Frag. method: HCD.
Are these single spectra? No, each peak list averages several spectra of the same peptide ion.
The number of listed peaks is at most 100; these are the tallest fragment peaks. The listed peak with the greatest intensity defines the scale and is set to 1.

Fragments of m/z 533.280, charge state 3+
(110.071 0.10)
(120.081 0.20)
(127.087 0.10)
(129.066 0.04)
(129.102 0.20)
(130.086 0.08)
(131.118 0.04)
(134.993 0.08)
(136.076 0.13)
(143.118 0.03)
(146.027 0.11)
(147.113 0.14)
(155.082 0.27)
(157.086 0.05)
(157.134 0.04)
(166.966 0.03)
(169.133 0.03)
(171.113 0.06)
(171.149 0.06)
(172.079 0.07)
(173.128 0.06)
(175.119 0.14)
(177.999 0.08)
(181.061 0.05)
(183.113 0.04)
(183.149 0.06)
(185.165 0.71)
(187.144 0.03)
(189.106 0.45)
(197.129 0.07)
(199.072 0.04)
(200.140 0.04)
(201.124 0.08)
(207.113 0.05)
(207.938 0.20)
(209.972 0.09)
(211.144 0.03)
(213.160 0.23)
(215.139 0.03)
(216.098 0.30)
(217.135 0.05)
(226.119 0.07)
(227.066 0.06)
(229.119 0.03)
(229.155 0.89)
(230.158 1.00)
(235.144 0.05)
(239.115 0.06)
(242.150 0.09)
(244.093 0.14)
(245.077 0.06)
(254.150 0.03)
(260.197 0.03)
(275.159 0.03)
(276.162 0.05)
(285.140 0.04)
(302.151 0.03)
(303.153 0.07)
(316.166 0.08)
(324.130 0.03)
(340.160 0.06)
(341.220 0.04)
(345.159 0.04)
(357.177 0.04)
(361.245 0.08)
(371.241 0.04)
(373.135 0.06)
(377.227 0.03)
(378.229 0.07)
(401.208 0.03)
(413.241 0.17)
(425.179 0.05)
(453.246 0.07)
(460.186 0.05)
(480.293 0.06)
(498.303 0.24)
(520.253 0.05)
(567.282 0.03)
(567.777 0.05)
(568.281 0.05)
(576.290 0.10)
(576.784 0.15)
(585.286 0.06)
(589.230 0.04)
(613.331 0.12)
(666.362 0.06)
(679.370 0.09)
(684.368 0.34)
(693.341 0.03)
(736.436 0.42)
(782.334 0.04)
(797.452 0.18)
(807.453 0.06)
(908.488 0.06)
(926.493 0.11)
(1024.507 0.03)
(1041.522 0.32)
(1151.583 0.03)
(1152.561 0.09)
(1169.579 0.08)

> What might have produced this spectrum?
VLCLQDEIADHTLK (almost certain)

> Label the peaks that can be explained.
185.165 = a2 | 684.368 = y6 | 1041.522 = y9 | 498.303 = y4 | 213.160 = b2 | 129.102 = y1-H2O | 797.452 = y7 | 576.784 = y10-NH3(2+) | 147.113 = y1 | 613.331 = y5 | 926.493 = y8 | 576.290 = y10-H2O(2+) | 110.071 = imm. H | 1152.561 = y10-NH3 | 316.166 = b3 | 1169.579 = y10 | 361.245 = y3 | 130.086 = y1-NH3 | 666.362 = y6-H2O | 908.488 = y8-H2O | 480.293 = y4-H2O | 373.135 = internal-QDE | 425.179 = internal-ADHT | 460.186 = internal-CLQD | 357.177 = internal-LQD | 345.159 = internal-CLQ | 260.197 = y2 | 693.341 = y12(2+) | 324.130 = internal-ADH